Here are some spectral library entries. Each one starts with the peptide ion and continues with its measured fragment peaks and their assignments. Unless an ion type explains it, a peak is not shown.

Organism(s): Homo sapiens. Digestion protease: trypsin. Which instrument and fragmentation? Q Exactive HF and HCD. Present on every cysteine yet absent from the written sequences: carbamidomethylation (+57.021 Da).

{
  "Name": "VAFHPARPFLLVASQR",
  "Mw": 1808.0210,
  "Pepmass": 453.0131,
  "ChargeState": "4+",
  "peak_mz": [143.1179, 171.1121, 175.1190, 356.1705, 390.2095, 461.2480, 512.2812, 560.3185, 568.8226, 625.3676, 677.9014, 746.4290],
  "intensity": [137, 98, 317, 133, 236, 622, 160, 263, 327, 201, 1000, 121],
  "label": ["a2", "b2", "y1", "int AFH", "y3", "y4", "b9²⁺", "y5", "b10²⁺", "b11²⁺", "y12²⁺", "y13²⁺"]
}
Certainty: 0.99

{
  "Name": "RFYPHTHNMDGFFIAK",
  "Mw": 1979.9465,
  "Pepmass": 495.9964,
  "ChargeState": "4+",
  "peak_mz": [147.1131, 200.1393, 218.1497, 331.2343, 351.8381, 467.2369, 470.2332, 478.2996, 527.2562, 641.7739, 650.2886, 678.7909, 701.3527, 752.3326, 784.3901, 797.4171, 802.3954],
  "intensity": [770, 300, 889, 505, 753, 451, 593, 647, 936, 272, 260, 1000, 494, 367, 303, 434, 361],
  "label": ["y1", "y2-H2O", "y2", "y3", "b8³⁺", "b3", "b7²⁺", "y4", "b8²⁺", "b10-NH3²⁺", "b10²⁺", "b11²⁺", "b5", "b12²⁺", "b6-H2O", "y7", "b6"]
}
Certainty: 0.99

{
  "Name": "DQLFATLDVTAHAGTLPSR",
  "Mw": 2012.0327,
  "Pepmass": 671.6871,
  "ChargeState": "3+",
  "peak_mz": [175.1188, 227.0674, 228.1346, 244.0933, 294.1832, 312.1924, 357.1762, 359.2048, 612.8228, 630.3580, 669.3649, 701.3928, 719.8896, 755.4067, 828.9391, 838.4547, 909.4944, 1010.5373, 1109.6132, 1224.6422],
  "intensity": [189, 132, 124, 1000, 140, 95, 266, 128, 110, 209, 151, 332, 170, 258, 302, 400, 254, 402, 122, 216],
  "label": ["y1", "b2-NH3", "y4-NH3²⁺", "b2", "int TLP-H2O", "int TLP", "b3", "y3", "y12²⁺", "y6", "y13²⁺", "y7", "y14²⁺", "y15²⁺", "y16²⁺", "y8", "y9", "y10", "y11", "y12"]
}
Certainty: 0.99

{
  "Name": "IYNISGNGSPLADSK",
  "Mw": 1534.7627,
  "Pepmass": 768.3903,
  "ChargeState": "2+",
  "peak_mz": [129.1024, 130.0867, 136.0758, 147.1129, 183.1127, 200.1398, 201.1241, 228.1344, 234.1449, 249.1604, 277.1549, 278.1139, 349.1727, 363.2016, 391.1981, 420.2086, 630.3461, 717.3715, 774.3973, 888.4459, 927.4474, 945.4679, 1014.4795, 1032.4971, 1145.5864, 1242.6034, 1259.6232],
  "intensity": [328, 71, 340, 142, 60, 282, 132, 120, 142, 405, 322, 211, 100, 47, 700, 128, 471, 74, 171, 138, 40, 415, 86, 1000, 191, 56, 218],
  "label": ["y1-H2O", "y1-NH3", "imm. Y", "y1", "int IS-H2O", "int NI-CO", "int IS", "int NI", "y2", "a2", "b2", "int YN", "y3", "a3", "b3", "y4", "y6", "y7", "y8", "y9", "y10-H2O", "y10", "y11-H2O", "y11", "y12", "y13-NH3", "y13"]
}
Certainty: 0.99